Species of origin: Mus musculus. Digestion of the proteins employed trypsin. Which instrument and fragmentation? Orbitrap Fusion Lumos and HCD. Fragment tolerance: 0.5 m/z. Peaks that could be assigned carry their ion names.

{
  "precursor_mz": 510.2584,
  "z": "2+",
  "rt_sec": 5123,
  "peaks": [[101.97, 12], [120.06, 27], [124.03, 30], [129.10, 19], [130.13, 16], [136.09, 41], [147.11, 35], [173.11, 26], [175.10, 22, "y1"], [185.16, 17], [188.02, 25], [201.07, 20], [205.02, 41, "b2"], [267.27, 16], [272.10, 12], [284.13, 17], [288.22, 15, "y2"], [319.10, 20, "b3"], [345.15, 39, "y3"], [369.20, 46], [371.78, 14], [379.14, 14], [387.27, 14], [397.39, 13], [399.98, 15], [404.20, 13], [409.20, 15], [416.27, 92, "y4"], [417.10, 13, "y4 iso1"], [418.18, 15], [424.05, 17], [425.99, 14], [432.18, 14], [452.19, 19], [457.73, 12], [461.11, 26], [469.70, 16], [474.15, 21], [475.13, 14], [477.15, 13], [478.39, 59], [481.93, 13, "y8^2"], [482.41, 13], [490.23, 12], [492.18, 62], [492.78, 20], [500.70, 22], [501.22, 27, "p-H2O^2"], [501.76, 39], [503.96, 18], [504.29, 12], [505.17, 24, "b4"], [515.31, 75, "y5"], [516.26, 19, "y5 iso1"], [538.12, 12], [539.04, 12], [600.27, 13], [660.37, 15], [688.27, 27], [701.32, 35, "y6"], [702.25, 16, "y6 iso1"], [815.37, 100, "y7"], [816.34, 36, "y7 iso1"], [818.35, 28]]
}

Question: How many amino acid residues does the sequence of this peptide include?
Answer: Peptide length = 9 residues.

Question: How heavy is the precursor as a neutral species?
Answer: The neutral mass is 1018.502 Da, from (m/z − 1.00728) × 2.

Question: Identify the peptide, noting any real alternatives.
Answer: GM(+15.99)NWVAGLR
Conf.: near certain, 99%

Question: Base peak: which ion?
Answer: Peak at m/z 815.37, assigned y7: the last 7 residues (NWVAGLR), charge 1+.

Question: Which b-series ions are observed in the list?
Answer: b2, b3 and b4.

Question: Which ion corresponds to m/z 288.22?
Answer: The ion y2 gives the peak at m/z 288.22; it corresponds to the last 2 residues (LR), charge 1+.